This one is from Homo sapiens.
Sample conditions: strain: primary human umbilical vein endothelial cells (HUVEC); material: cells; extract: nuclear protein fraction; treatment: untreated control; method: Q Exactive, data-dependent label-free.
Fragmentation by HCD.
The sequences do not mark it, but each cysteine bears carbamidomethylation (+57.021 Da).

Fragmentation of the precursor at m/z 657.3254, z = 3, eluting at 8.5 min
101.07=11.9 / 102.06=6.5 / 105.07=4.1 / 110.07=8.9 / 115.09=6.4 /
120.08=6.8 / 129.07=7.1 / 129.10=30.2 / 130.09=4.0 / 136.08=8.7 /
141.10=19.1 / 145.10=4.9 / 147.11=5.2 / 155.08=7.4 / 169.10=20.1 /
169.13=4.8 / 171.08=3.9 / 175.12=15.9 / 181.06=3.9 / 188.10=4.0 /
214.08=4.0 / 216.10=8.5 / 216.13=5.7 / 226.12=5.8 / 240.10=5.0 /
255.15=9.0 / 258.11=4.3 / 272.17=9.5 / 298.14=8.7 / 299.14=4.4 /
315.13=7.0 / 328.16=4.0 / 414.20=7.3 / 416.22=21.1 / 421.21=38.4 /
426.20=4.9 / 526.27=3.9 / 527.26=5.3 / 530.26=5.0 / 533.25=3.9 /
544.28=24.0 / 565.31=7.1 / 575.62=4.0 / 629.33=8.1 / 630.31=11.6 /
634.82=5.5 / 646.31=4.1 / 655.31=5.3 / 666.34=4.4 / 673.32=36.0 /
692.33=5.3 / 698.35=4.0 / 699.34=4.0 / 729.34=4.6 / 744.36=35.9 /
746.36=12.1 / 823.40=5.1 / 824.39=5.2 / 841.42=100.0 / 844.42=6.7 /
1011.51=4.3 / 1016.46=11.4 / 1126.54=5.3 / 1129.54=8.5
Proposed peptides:
- SKGEQVSQN[Deamidated]GLPAEQGSPR: 0.98
Formula: C80H132N26O32
Monoisotopic mass: 1968.9501 Da
Precursor error: +2.2 ppm
Measured neutral mass: 1968.954 Da
Order not shown by the fragments: S1-K2, G3-Q5, S7-Q8, G16-S17
Matched peaks:
101.07=11.9 immonium Q / 102.06=6.5 immonium E / 105.07=4.1 ? / 110.07=8.9 ? / 115.09=6.4 ? /
120.08=6.8 ? / 129.07=7.1 ? / 129.10=30.2 ? / 130.09=4.0 ? / 136.08=8.7 ? /
141.10=19.1 internal PA-CO / 145.10=4.9 ? / 147.11=5.2 ? / 155.08=7.4 ? / 169.10=20.1 internal PA /
169.13=4.8 ? / 171.08=3.9 ? / 175.12=15.9 y1 / 181.06=3.9 ? / 188.10=4.0 internal SQ-CO /
214.08=4.0 ? / 216.10=8.5 internal SQ / 216.13=5.7 b2 / 226.12=5.8 ? / 240.10=5.0 internal EQ-H2O /
255.15=9.0 b3-H2O / 258.11=4.3 internal EQ / 272.17=9.5 y2 / 298.14=8.7 internal PAE / 299.14=4.4 ? /
315.13=7.0 internal GEQ / 328.16=4.0 y6-H2O++ / 414.20=7.3 b8-NH3++ / 416.22=21.1 y4 / 421.21=38.4 y8++ /
426.20=4.9 internal PAEQ / 526.27=3.9 y5-H2O / 527.26=5.3 y5-NH3 / 530.26=5.0 b5 / 533.25=3.9 ? /
544.28=24.0 y5 / 565.31=7.1 ? / 575.62=4.0 ? / 629.33=8.1 b6 / 630.31=11.6 ? /
634.82=5.5 ? / 646.31=4.1 ? / 655.31=5.3 y6-H2O / 666.34=4.4 ? / 673.32=36.0 y6 /
692.33=5.3 ? / 698.35=4.0 b7-H2O / 699.34=4.0 ? / 729.34=4.6 ? / 744.36=35.9 y7 /
746.36=12.1 ? / 823.40=5.1 y8-H2O / 824.39=5.2 y8-NH3 / 841.42=100.0 y8 / 844.42=6.7 b8 /
1011.51=4.3 y10 / 1016.46=11.4 b10 / 1126.54=5.3 y11 / 1129.54=8.5 b11